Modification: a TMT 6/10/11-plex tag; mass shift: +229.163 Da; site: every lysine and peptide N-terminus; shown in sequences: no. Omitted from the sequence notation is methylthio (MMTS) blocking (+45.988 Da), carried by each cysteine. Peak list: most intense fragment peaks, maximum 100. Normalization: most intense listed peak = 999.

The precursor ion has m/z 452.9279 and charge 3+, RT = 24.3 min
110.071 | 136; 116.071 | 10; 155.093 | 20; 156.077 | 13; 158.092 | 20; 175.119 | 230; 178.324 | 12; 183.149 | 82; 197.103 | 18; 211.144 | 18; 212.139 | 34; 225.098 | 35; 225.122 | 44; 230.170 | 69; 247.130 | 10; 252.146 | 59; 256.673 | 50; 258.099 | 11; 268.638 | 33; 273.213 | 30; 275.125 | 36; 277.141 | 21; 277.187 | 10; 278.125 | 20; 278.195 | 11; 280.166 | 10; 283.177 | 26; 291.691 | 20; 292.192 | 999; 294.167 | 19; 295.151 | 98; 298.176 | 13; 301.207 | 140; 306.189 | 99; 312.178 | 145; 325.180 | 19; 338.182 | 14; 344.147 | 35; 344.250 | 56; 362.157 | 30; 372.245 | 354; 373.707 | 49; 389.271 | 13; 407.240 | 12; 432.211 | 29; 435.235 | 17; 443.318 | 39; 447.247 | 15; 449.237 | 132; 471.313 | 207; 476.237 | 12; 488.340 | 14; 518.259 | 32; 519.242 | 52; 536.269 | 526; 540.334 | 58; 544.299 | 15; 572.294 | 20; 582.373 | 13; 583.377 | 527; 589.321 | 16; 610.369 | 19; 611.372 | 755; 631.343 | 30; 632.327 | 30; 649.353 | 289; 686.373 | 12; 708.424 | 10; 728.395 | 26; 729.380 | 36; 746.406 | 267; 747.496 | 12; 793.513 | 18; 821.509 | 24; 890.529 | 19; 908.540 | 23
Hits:
  AAVS(-h2o)APLSHHR: strong
Mods: dehydration on S4
Molecular formula: C57[13C]4H98N19[15N]O15
Bonds covered: 10 of 10
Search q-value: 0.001
Protein match: Histidine-rich calcium-binding protein (Hrc, Q9WVE4)
Protein positions: 588-598
Species: Mus musculus
Measured neutral mass: 1355.762 Da
Fragment annotation:
ion	m/z
imm H	110.071
y_1-NH3+	158.092
y_1+	175.119
int. PL-CO	183.149
int. SH-CO	197.103
int. PL	211.144
int. SH	225.098
y_3++	225.122
whole tag	230.170
int. HH-CO	247.130
y_4++	268.638
a_1+	273.213
int. HH	275.125
int. PLS-H2O	280.166
y_2-H2O+	294.167
y_2-NH3+	295.151
int. PLS	298.176
b_1+	301.207
y_2+	312.178
y_5++	325.180
int. LSH	338.182
int. SHH-H2O	344.147
a_2+	344.250
int. SHH	362.157
b_2+	372.245
y_6++	373.707
y_3-NH3+	432.211
int. PLSH	435.235
a_3+	443.318
y_3+	449.237
b_3+	471.313
y_4-H2O+	518.259
y_4-NH3+	519.242
y_4+	536.269
b_4+	540.334
int. PLSHH	572.294
a_5+	583.377
b_5+	611.372
y_5-H2O+	631.343
y_5-NH3+	632.327
y_5+	649.353
b_6+	708.424
y_6-H2O+	728.395
y_6-NH3+	729.380
y_6+	746.406
a_7+	793.513
b_7+	821.509
b_8-H2O+	890.529
b_8+	908.540

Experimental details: Sample from Mus musculus. Sample conditions: strain: C57BL/6J; material: quadriceps muscle; extract: TiO2 phosphopeptide enrichment (acetyl-lysine flow-through); sex: male; mixed groups: young, aged, aged + Corylin, pooled reference. Proteins were proteolysed with trypsin. Acquired on Orbitrap Fusion Lumos.